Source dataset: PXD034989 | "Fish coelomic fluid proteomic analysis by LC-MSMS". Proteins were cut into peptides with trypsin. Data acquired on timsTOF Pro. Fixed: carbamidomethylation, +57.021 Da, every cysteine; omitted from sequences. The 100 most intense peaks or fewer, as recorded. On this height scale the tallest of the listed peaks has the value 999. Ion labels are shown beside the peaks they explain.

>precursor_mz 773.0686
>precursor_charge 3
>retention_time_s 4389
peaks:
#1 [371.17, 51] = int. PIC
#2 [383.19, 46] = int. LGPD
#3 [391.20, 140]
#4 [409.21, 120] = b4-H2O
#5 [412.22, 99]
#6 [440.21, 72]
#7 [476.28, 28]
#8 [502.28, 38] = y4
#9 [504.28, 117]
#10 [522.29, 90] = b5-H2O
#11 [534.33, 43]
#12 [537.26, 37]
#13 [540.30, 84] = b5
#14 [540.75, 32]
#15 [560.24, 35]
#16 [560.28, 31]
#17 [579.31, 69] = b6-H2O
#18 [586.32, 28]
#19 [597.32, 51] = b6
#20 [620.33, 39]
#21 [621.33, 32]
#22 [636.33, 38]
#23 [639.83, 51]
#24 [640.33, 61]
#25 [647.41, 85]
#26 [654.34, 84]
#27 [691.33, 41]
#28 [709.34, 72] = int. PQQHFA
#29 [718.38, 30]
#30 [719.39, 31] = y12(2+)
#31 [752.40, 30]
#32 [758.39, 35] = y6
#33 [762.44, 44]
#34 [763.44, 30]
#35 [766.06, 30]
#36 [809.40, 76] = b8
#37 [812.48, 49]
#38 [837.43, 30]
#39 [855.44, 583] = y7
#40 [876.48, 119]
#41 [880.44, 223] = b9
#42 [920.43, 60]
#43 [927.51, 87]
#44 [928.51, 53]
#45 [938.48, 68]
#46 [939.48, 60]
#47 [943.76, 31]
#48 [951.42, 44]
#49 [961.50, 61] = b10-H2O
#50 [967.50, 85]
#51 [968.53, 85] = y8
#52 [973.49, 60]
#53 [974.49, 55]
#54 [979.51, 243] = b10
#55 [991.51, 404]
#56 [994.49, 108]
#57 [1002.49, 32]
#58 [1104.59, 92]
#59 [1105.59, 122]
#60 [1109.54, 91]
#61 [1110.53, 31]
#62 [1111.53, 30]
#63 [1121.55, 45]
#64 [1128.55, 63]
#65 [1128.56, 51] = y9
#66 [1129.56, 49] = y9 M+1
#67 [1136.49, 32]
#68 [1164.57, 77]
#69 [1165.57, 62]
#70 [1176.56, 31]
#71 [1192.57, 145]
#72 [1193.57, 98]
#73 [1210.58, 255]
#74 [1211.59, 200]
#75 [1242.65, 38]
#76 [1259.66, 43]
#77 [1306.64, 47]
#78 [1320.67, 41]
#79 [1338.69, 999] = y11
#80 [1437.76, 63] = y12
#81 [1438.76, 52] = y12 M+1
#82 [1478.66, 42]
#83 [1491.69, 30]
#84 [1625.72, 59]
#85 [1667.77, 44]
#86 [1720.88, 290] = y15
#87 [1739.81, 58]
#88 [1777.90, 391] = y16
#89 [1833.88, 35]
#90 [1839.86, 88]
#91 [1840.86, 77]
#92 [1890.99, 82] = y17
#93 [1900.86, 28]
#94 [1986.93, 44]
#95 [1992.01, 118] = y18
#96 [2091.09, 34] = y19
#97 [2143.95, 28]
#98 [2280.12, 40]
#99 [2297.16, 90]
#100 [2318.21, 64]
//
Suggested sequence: EPVTLGPDAVPICLPQQHFAK
Confidence in the match: confident, 99%
Modifications: only the fixed ones | Molecular formula: C105H165N27O30S | Precursor error: -4.2 ppm | Explained intensity: 46% | Observed mass: 2316.184 Da